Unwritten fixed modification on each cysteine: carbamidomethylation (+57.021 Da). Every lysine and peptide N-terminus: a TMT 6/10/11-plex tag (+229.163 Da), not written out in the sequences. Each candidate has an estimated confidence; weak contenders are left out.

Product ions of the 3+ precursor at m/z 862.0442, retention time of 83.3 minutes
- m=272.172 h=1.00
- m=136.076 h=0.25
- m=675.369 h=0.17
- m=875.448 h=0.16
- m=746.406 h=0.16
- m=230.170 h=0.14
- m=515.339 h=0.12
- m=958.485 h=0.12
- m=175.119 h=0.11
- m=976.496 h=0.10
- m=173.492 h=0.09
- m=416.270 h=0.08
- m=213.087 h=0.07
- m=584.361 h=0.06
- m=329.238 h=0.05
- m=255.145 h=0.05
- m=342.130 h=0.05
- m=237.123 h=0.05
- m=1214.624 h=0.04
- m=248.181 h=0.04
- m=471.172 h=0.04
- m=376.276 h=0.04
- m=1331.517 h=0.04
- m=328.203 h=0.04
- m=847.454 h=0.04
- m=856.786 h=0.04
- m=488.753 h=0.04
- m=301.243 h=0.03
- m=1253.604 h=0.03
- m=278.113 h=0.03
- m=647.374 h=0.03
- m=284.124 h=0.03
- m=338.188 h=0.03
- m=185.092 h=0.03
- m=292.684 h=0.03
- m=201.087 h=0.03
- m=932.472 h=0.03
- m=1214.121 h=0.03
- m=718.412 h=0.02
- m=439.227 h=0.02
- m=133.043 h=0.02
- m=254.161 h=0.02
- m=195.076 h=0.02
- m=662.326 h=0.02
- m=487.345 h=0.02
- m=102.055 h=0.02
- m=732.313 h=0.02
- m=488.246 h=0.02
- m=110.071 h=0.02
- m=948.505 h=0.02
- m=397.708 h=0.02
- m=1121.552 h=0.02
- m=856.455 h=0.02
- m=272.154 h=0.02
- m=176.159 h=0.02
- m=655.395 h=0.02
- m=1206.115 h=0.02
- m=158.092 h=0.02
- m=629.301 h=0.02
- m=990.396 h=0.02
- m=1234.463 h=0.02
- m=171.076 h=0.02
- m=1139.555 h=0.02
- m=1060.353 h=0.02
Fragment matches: 175.119 -> y1, 272.172 -> y2, 488.246 -> y4, 732.313 -> y6, 990.396 -> y8, 1234.463 -> y10, 1331.517 -> y11, 329.238 -> b1, 416.270 -> b2, 515.339 -> b3, 675.369 -> b4, 746.406 -> b5, 875.448 -> b6, 976.496 -> b7, 1139.555 -> b8, 1253.604 -> b9, 158.092 -> y1-NH3, 254.161 -> y2-H2O, 255.145 -> y2-NH3, 958.485 -> b7-H2O, 1121.552 -> b8-H2O, 301.243 -> a1, 487.345 -> a3, 647.374 -> a4, 718.412 -> a5, 847.454 -> a6, 948.505 -> a7, 185.092 -> internal-PD-CO, 201.087 -> internal-AE, 213.087 -> internal-PD, 278.113 -> internal-YN, 342.130 -> internal-PDE, 471.172 -> internal-PDEE, 102.055 -> Imm-E, 133.043 -> Imm-C(cam), 136.076 -> Imm-Y, 230.170 -> cleaved tag
Assignment: VSVCAETYNPDEEEEDTDPR - 0.99
Modified residues: only the fixed ones
Formula: C103[13C]4H163N26[15N]O45S
Calculated monoisotopic mass: 2583.1122 Da
Error: -0.5 ppm
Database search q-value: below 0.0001
Order taken from the database: D11-E12, E15-D16, T17-D18

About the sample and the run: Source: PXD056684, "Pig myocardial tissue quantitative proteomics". Sample: Sus scrofa domesticus. Sample conditions: strain: Large White; material: myocardial tissue. Proteins were digested with trypsin. For these measurements the instrument was Orbitrap Fusion and fragmentation was done by HCD.